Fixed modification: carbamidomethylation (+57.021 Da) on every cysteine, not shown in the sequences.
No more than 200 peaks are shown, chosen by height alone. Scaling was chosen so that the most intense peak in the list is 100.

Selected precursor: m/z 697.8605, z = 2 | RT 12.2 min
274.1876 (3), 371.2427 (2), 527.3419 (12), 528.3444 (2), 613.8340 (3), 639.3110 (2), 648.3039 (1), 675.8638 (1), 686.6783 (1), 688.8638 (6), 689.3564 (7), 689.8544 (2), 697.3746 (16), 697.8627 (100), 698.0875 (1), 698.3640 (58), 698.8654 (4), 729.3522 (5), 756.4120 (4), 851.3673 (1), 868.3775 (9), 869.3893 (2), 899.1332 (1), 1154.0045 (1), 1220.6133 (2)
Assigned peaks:
* 697.8627 = prec^2
* 698.3640 = prec^2 M+1
* 527.3419 = y4
* 868.3775 = b9
* 698.8654 = prec^2 M+2
* 756.4120 = y6
* 639.3110 = b7
* 528.3444 = y4 M+1
* 1220.6133 = b12
Ranked matches:
#1 APANGLDNDPVRR [90%]
Molecular formula: C57H95N21O20
Precursor mass error: +0.2 ppm
Matched intensity: 78%
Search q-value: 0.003
Protein's organism: Myxococcus xanthus
Observed mass: 1393.706 Da
Stretches of unproven order: A1-D7, N8-D9, P10-R12

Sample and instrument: In terms of species, the sample is from Myxococcus xanthus DK 1622. The sample: strain: DK1622 background; material: cells. Enzyme used for proteolysis: trypsin. Setup: Orbitrap Exploris 480, HCD.